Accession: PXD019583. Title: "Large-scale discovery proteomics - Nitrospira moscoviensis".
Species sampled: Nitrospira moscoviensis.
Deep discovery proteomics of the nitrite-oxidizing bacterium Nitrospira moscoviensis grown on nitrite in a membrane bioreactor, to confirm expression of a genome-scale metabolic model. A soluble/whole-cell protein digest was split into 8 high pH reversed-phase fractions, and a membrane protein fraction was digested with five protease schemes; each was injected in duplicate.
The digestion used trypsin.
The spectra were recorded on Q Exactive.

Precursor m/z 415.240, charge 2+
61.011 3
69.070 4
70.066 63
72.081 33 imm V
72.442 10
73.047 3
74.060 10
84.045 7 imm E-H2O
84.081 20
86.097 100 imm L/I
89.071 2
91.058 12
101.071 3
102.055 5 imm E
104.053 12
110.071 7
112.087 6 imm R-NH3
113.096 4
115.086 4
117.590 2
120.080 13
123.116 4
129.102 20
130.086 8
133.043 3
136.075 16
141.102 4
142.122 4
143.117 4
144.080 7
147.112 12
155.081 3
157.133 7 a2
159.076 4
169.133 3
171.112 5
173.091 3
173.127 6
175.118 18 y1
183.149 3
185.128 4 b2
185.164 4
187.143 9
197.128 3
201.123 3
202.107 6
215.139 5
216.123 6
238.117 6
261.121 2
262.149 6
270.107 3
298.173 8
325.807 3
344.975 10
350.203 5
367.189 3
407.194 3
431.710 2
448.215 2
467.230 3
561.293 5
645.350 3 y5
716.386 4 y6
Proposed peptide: IAEELVR (confidence 60%); else LAEEVLR (confidence 20%)